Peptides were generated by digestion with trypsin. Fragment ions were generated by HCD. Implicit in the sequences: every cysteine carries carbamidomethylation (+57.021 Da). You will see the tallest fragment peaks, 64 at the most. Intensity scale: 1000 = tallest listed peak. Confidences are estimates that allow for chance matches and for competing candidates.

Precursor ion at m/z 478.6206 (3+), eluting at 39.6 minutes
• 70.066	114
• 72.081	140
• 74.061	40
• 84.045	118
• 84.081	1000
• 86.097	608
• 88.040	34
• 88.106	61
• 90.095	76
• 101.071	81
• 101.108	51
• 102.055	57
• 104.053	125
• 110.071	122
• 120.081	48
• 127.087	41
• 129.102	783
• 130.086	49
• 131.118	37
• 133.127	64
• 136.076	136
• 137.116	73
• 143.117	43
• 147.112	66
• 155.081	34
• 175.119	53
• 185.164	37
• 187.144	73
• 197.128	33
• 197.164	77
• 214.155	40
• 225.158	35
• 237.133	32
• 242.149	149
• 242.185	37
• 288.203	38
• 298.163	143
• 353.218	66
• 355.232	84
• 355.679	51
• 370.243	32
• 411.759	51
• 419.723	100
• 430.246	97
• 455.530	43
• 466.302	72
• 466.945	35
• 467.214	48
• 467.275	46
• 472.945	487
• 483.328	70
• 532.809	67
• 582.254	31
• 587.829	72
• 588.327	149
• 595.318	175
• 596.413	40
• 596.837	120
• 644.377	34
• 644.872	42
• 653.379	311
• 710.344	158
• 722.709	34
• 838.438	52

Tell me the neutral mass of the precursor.
Neutral mass: 1432.840 Da; formula: (m/z − 1.00728) × 3.

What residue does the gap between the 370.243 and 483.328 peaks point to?
Between the peaks lies a gap of 113.085, matching leucine or isoleucine (L/I), for which the residue mass is 113.084.

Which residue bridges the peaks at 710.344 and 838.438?
The spacing of 128.094 matches lysine (K), whose residue mass is 128.095.

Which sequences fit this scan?
KLQLIKDYREK (prob. 99%)

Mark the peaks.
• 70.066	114 ?
• 72.081	140 ?
• 74.061	40 y1++
• 84.045	118 immonium E-H2O
• 84.081	1000 immonium K-NH3
• 86.097	608 immonium L/I
• 88.040	34 immonium D
• 88.106	61 ?
• 90.095	76 ?
• 101.071	81 immonium Q
• 101.108	51 a1+
• 102.055	57 immonium E
• 104.053	125 ?
• 110.071	122 ?
• 120.081	48 ?
• 127.087	41 ?
• 129.102	783 y1-H2O+
• 130.086	49 y1-NH3+
• 131.118	37 ?
• 133.127	64 ?
• 136.076	136 immonium Y
• 137.116	73 ?
• 143.117	43 ?
• 147.112	66 y1+
• 155.081	34 ?
• 175.119	53 ?
• 185.164	37 ?
• 187.144	73 ?
• 197.128	33 ?
• 197.164	77 ?
• 214.155	40 internal-LQ-CO
• 225.158	35 b2-NH3+
• 237.133	32 ?
• 242.149	149 internal-LQ
• 242.185	37 b2+
• 288.203	38 ?
• 298.163	143 y4++
• 353.218	66 b3-NH3+
• 355.232	84 internal-LQL
• 355.679	51 y5++
• 370.243	32 b3+
• 411.759	51 b7-NH3++
• 419.723	100 y6++
• 430.246	97 ?
• 455.530	43 ?
• 466.302	72 b4-NH3+
• 466.945	35 ?
• 467.214	48 ?
• 467.275	46 ?
• 472.945	487 precursor-NH3+++
• 483.328	70 b4+
• 532.809	67 y8++
• 582.254	31 ?
• 587.829	72 y9-H2O++
• 588.327	149 y9-NH3++
• 595.318	175 y4+
• 596.413	40 b5+
• 596.837	120 y9++
• 644.377	34 b10++
• 644.872	42 y10-NH3++
• 653.379	311 y10++
• 710.344	158 y5+
• 722.709	34 ?
• 838.438	52 y6+

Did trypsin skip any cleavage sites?
The sequence shows 3: after K1, K6 and R9.

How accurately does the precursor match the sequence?
The error is -0.2 ppm, given a calculated m/z of 478.6207.

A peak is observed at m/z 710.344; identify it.
m/z 710.344 is identified as y5+, representing the last 5 residues (DYREK), charge 1+.

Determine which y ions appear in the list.
y1, y4, y5, y6, y8, y9 and y10.